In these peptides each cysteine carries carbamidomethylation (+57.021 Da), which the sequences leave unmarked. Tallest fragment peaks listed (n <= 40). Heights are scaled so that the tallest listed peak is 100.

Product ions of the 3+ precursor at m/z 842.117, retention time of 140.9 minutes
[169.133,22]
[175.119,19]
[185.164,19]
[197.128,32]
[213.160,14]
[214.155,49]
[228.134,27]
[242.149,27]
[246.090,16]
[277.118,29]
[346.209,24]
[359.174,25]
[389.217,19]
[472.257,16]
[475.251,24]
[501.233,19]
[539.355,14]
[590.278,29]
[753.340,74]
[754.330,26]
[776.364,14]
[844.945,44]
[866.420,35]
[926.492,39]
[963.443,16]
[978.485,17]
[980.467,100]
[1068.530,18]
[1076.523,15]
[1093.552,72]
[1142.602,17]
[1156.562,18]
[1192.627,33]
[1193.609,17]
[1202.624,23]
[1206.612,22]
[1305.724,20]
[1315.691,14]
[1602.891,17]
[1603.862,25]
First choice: QLFEFEKPTVLVLNLYDEAQK (99%)
PTMs: none
Molecular formula: C118H182N26O35
Calculated monoisotopic mass: 2523.3261 Da
Matched intensity: 59%
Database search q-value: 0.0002
Observed mass: 2523.329 Da
Termini: one end was not made by the enzyme
Fragment annotation:
ion	m/z
y8	980.467
y6	753.340
y9	1093.552
a2	214.155
y7	866.420
y10	1192.627
int. FE	277.118
y5	590.278
b2	242.149
int. LN	228.134
y4	475.251
y3	346.209
b3	389.217
b4-NH3	501.233
int. VL-CO	185.164
y8-NH3	963.443
y9-NH3	1076.523
int. VL	213.160
b11-NH3	1315.691
b6-H2O	776.364

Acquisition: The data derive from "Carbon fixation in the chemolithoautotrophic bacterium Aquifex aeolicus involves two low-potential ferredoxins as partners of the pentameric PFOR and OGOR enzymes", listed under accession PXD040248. Sample from Aquifex aeolicus. The sample: strain: VF5; material: cells; medium: SME mineral medium with thiosulfate under H2/CO2; time: late exponential phase; extract: total protein extract (5% SDS), S-Trap digestion. The protease used was trypsin. Tandem mass spectra were obtained on Q Exactive by means of HCD fragmentation.